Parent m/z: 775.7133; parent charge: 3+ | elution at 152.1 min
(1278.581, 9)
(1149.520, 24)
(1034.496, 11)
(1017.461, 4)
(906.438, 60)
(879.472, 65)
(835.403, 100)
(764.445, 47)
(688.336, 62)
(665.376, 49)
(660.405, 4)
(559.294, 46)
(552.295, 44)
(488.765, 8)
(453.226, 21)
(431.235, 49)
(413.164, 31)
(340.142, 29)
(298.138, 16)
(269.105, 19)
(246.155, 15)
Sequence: MHAIVLVDPAEDQAFEQGQAR, very strong, 99%
Mods: none | Elemental formula: C100H157N29O33S | Share of listed intensity explained: 98% | Bonds covered: 16 of 20 | Protein: Anthranilate synthase component 1 (trpE, Q88QS1) | Position in protein: 167-187 | Protein's organism: Pseudomonas putida | Neutral mass: 2324.118 Da | Order not shown by the fragments: M1-H2, A10-E11, G18-Q19, A20-R21
Interpreted peaks: 246.155 = y2, 269.105 = b2, 298.138 = int PAE, 340.142 = b3, 413.164 = int DPAE, 431.235 = y4, 453.226 = b4, 488.765 = b9++, 552.295 = b5, 559.294 = y5, 665.376 = b6, 688.336 = y6, 764.445 = b7, 835.403 = y7, 879.472 = b8, 906.438 = y8, 1017.461 = y9-NH3, 1034.496 = y9, 1149.520 = y10

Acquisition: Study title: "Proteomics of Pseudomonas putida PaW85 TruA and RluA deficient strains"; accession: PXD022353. Derived from Pseudomonas putida KT2440. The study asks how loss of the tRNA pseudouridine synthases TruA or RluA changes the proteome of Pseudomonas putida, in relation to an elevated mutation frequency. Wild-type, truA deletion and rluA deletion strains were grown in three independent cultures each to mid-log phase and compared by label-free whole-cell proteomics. The digesting enzyme was trypsin. Acquired on LTQ Orbitrap XL.